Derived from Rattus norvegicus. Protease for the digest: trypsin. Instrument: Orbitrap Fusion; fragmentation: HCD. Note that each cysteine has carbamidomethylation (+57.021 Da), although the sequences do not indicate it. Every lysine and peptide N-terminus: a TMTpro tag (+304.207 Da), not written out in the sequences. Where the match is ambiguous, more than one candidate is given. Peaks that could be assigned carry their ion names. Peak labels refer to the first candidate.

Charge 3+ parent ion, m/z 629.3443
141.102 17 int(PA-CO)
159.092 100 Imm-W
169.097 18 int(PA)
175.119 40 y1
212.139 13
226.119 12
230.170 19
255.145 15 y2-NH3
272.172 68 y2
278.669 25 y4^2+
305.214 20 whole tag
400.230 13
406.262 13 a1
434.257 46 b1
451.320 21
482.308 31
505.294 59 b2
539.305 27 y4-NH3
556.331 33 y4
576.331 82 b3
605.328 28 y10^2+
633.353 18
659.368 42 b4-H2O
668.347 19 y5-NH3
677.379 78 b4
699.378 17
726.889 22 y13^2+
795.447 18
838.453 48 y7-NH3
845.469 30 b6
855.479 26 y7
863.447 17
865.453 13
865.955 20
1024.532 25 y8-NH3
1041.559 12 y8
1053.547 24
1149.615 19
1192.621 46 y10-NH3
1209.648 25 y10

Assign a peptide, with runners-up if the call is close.
EAATPAWGLEQRPR
P(correct): 0.99